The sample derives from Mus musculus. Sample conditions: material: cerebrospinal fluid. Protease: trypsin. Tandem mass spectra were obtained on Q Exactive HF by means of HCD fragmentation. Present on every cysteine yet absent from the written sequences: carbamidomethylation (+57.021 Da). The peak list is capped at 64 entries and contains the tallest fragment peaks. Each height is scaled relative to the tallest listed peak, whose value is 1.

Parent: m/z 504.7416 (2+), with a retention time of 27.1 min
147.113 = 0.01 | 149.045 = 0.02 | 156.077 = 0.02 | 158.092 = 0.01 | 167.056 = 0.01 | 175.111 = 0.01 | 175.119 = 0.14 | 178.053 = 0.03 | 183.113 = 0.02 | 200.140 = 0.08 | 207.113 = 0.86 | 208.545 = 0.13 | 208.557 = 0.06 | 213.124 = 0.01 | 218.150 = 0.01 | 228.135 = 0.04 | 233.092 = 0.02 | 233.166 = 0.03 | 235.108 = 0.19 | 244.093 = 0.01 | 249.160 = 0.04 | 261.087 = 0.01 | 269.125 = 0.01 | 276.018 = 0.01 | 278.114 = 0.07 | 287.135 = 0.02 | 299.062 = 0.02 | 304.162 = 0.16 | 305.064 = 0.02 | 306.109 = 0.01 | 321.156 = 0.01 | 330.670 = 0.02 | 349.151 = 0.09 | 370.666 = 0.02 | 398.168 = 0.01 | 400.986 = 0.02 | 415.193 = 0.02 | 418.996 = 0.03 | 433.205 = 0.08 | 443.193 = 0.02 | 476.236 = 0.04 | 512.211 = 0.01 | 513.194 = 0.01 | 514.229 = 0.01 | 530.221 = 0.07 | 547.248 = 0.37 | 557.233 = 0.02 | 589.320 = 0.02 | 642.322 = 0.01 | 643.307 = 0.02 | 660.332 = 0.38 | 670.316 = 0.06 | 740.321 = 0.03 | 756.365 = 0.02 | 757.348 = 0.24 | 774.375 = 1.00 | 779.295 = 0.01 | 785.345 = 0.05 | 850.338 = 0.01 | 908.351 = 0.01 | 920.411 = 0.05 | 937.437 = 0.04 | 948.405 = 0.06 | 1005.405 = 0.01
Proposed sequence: AYNLNEER
ID confidence: confident, 99%
Alternatives: none
Intensity explained: 80%; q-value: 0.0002; Taxon: Mus musculus; Observed mass: 1007.469 Da; Order not shown by the fragments: none
Explained peaks:
158.092 → y1-NH3
175.119 → y1
200.140 → int. NL-CO
207.113 → a2
228.135 → int. NL
235.108 → b2
244.093 → int. NE
278.114 → int. YN
287.135 → y2-NH3
304.162 → y2
321.156 → a3
330.670 → y5^2
349.151 → b3
415.193 → y3-H2O
433.205 → y3
530.221 → y4-NH3
547.248 → y4
642.322 → y5-H2O
643.307 → y5-NH3
660.332 → y5
756.365 → y6-H2O
757.348 → y6-NH3
774.375 → y6
920.411 → y7-NH3
937.437 → y7